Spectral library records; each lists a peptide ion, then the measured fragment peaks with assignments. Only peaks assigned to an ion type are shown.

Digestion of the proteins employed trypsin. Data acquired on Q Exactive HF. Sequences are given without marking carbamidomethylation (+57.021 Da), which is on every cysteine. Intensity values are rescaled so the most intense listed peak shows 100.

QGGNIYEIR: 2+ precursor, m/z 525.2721
peak(136.076, 100) (imm Y)
peak(158.093, 16) (a2)
peak(168.077, 13) (b2-H2O)
peak(169.062, 13) (b2-NH3)
peak(172.072, 11) (int GN)
peak(175.120, 34) (y1)
peak(288.203, 57) (y2)
peak(293.113, 7) (int YE)
peak(339.143, 10) (b4-H2O)
peak(340.125, 29) (b4-NH3)
peak(417.249, 29) (y3)
peak(453.210, 15) (b5-NH3)
peak(516.268, 51) (prec-H2O²⁺)
peak(516.763, 29) (prec-NH3²⁺)
peak(562.299, 41) (y4-H2O)
peak(580.308, 69) (y4)
peak(693.393, 20) (y5)
peak(744.337, 10) (b7-H2O)
peak(807.439, 10) (y6)
peak(864.455, 20) (y7)
peak(921.487, 25) (y8)
Match confidence: almost certain

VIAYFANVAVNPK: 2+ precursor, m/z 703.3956
peak(120.080, 100) (imm F)
peak(129.102, 75) (y1-H2O)
peak(136.075, 85) (imm Y)
peak(147.112, 18) (y1)
peak(185.164, 90) (a2)
peak(213.159, 74) (b2)
peak(244.165, 21) (y2)
peak(284.197, 39) (b3)
peak(285.152, 13) (int ANV)
peak(358.207, 37) (y3)
peak(528.317, 14) (y5)
peak(741.418, 28) (y7)
peak(812.461, 23) (y8)
peak(959.528, 26) (y9)
peak(1122.591, 20) (y10)
peak(1193.620, 30) (y11)
Match confidence: almost certain

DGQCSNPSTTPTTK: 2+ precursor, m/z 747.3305
peak(129.102, 12) (y1-H2O)
peak(173.055, 14) (b2)
peak(248.069, 12) (int CS)
peak(248.163, 17) (y2)
peak(301.116, 21) (b3)
peak(446.261, 63) (y4)
peak(461.148, 11) (b4)
peak(547.306, 14) (y5)
peak(832.442, 100) (y8)
peak(946.489, 16) (y9)
peak(1033.526, 23) (y10)
peak(1193.549, 18) (y11)
Match confidence: almost certain

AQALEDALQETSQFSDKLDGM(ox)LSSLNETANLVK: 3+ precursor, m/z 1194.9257
peak(129.102, 37) (y1-H2O)
peak(147.113, 26) (y1)
peak(473.309, 31) (y4)
peak(544.345, 25) (y5)
peak(628.297, 27) (b6)
peak(645.396, 29) (y6)
peak(681.326, 25) (b7-H2O)
peak(699.334, 55) (b7)
peak(794.398, 22) (b8-H2O)
peak(812.414, 50) (b8)
peak(888.477, 55) (y8)
peak(924.992, 24) (y17²⁺)
peak(1001.559, 31) (y9)
peak(1069.508, 25) (b10)
peak(1088.589, 63) (y10)
peak(1175.619, 100) (y11)
peak(1207.092, 31) (y22²⁺)
peak(1257.621, 46) (y23²⁺)
peak(1288.727, 32) (y12)
peak(1322.152, 41) (y24²⁺)
peak(1322.644, 73) (y24²⁺ M+1)
peak(1377.667, 37) (y25-NH3²⁺)
peak(1386.175, 63) (y25²⁺)
peak(1442.719, 48) (y26²⁺)
peak(1478.234, 24) (y27²⁺)
peak(1492.777, 49) (y14)
peak(1607.783, 89) (y15)
Match confidence: highly likely